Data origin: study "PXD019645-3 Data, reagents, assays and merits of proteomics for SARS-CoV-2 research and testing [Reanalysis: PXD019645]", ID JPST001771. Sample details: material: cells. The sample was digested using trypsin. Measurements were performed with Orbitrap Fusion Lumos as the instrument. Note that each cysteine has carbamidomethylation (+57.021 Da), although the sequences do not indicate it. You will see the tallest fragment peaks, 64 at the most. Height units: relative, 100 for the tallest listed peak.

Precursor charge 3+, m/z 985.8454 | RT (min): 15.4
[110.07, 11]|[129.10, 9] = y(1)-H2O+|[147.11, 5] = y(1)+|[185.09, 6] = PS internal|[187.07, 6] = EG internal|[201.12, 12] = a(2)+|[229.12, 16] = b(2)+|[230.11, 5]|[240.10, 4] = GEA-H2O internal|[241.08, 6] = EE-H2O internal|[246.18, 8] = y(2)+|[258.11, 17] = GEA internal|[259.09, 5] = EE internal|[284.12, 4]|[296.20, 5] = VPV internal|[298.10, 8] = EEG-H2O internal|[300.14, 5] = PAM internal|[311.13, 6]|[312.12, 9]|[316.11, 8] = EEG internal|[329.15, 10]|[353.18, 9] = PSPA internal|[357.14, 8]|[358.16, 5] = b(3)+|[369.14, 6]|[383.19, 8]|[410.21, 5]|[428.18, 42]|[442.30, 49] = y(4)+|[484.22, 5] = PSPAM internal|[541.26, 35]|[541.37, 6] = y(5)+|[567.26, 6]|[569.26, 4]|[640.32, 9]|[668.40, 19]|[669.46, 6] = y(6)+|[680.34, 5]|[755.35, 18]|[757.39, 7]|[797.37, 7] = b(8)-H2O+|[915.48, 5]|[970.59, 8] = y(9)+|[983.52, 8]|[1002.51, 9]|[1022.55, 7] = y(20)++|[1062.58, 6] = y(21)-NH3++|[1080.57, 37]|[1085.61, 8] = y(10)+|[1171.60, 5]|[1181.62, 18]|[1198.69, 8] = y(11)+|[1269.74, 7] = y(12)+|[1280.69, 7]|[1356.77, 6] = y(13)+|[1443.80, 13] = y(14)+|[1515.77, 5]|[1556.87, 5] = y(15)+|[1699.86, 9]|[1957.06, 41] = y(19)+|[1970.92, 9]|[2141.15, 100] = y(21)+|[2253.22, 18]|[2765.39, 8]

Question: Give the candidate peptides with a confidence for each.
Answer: VEEGEASLPSPAMTLSSAIDSVDKVPVVK - confident

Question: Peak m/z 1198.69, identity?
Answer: Peak at m/z 1198.69, assigned y(11)+: the last 11 residues (IDSVDKVPVVK), charge 1+.

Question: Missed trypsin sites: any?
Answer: Cleavage was missed after K24, for a total of 1.

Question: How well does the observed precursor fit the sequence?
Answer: Error -0.5 ppm vs. calculated m/z 985.8459.

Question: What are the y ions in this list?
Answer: y1, y2, y4, y5, y6, y9, y10, y11, y12, y13, y14, y15, y19, y20 and y21.